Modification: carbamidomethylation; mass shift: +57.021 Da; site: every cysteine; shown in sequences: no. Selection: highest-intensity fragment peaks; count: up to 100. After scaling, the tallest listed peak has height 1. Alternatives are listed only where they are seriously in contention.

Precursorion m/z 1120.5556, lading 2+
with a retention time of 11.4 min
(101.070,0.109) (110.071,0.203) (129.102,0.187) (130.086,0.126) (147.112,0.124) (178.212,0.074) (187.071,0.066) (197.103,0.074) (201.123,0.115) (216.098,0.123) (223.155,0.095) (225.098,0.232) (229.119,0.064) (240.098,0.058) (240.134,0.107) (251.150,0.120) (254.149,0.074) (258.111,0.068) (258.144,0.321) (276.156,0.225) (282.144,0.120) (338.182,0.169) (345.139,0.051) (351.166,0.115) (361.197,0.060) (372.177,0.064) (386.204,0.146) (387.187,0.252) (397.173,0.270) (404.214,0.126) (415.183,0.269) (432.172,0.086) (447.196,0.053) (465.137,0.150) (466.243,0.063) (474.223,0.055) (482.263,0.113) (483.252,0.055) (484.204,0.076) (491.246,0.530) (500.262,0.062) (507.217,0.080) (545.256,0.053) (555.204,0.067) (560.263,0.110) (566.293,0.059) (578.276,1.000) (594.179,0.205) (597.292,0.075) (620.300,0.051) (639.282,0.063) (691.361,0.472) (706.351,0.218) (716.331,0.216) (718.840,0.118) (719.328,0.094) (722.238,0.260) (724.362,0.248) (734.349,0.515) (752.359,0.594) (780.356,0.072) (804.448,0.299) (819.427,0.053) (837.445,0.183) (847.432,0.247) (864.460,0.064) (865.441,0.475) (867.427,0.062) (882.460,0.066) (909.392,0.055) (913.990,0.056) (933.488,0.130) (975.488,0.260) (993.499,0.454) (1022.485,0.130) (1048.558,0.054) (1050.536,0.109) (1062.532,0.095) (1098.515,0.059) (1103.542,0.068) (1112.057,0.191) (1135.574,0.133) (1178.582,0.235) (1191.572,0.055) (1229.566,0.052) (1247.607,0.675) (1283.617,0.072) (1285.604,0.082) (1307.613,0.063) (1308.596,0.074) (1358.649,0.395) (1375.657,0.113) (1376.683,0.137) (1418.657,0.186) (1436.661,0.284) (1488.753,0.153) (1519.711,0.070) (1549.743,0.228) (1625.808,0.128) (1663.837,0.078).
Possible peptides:
* EGLDISHLQGQEELLSSQEK	confident
Formula: C94H154N26O37
Error: -0.1 ppm
Intensity explained: 75%
Backbone bonds with an ion: 15 of 19
Precursor neutral mass: 2239.097 Da
Stretches of unproven order: E1-G2, L3-D4, I5-S6, G10-Q11
Peak identities:
ion	m/z
y1	147.112
y2	276.156
y3	404.214
y4	491.246
y5	578.276
y6	691.361
y7	804.448
y8	933.488
y9	1062.532
y11	1247.607
y12	1375.657
y13	1488.753
y14	1625.808
b2	187.071
b4	415.183
b7	752.359
b8	865.441
b9	993.499
b11	1178.582
b12	1307.613
b13	1436.661
b13 2+	718.840
b14	1549.743
y1-H2O	129.102
y1-NH3	130.086
y2-H2O	258.144
y3-H2O	386.204
y3-NH3	387.187
y4-NH3	474.223
y5-H2O	560.263
y12-NH3	1358.649
b3-H2O	282.144
b4-H2O	397.173
b6-H2O	597.292
b7-H2O	734.349
b8-H2O	847.432
b9-H2O	975.488
b13-H2O	1418.657
a7	724.362
a8	837.445
prec-NH3 2+	1112.057
internal-SH-CO	197.103
internal-IS	201.123
internal-SQ	216.098
internal-HL-CO	223.155
internal-SH	225.098
internal-LD	229.119
internal-HL	251.150
internal-ISH	338.182
internal-SQE	345.139
internal-EEL	372.177
internal-SSQE	432.172
internal-SHLQ	466.243
Imm-Q	101.070
Imm-H	110.071

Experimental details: The digest was prepared with trypsin. Mass spectrometer: Orbitrap Fusion Lumos.